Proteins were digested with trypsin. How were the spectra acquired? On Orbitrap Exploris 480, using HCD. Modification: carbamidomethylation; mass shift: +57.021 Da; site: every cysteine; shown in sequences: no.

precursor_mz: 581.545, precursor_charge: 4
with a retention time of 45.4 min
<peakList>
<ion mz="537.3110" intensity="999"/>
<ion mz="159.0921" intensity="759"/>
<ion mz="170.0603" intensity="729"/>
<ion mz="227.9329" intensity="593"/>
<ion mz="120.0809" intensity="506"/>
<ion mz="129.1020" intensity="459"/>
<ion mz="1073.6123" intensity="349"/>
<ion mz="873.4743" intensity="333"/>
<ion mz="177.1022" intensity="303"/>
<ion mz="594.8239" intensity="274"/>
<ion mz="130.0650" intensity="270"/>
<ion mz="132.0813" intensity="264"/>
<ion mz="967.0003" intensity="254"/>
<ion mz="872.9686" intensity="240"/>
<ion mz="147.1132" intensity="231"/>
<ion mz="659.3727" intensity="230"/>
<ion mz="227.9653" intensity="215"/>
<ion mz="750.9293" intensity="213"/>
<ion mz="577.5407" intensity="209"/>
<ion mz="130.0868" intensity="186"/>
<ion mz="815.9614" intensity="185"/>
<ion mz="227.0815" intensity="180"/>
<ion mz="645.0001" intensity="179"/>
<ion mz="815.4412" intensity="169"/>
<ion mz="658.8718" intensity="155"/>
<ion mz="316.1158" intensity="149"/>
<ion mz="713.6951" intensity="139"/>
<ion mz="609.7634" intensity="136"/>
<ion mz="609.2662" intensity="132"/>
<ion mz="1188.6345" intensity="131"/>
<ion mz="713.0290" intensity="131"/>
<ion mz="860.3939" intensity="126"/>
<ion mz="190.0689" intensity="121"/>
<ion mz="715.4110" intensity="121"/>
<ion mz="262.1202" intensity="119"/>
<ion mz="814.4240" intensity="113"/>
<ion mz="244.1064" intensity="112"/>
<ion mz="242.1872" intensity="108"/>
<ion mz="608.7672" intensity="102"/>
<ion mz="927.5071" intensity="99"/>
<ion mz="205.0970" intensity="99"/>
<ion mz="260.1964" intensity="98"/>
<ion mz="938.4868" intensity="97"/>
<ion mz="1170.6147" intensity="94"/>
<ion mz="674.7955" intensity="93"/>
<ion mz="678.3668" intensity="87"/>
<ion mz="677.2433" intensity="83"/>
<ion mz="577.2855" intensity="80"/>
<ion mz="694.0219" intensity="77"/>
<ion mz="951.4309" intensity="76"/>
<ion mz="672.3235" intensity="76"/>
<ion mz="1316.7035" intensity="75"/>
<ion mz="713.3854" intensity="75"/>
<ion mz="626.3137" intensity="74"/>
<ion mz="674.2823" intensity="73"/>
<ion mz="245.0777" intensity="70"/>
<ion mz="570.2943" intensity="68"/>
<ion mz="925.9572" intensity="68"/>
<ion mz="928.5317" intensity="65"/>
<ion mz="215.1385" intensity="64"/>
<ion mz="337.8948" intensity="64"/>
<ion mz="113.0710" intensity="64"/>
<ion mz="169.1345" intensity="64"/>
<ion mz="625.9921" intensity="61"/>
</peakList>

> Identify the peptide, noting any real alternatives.
WGFGMDEALKDPVGREQFLK
Conf.: high

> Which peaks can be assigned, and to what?
120.08: Imm-F, 129.10: y1-H2O+, 130.09: y1-NH3+, 147.11: y1+, 159.09: Imm-W, 177.10: int. GF-CO, 205.10: int. GF, 242.19: y2-H2O+, 244.11: b2+, 245.08: int. DE, 260.20: y2+, 262.12: int. GFG, 316.12: int. DEA, 537.31: y9++, 577.29: prec-NH3++++, 577.54: prec-NH3++++ isotope, 594.82: y10++, 625.99: y16+++, 645.00: y17+++, 658.87: y11++, 659.37: y11++ isotope, 694.02: y18+++, 713.03: y19+++, 715.41: y12++, 750.93: y13++, 815.44: y14++, 872.97: y15++, 873.47: y15++ isotope, 938.49: y16++, 967.00: y17++, 1073.61: y9+, 1170.61: y10-H2O+, 1188.63: y10+

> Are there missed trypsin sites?
2 skipped, after K10 and R15.

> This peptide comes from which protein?
Regulator of G-protein signaling 7 (Rgs7, O54829, Mus musculus), residues 330 to 349 (not unique: other genes encoding it, 2).

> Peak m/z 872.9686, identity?
m/z 872.9686 is assigned as y15++, that is, the last 15 residues (DEALKDPVGREQFLK), charge 2+.

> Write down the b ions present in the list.
b2.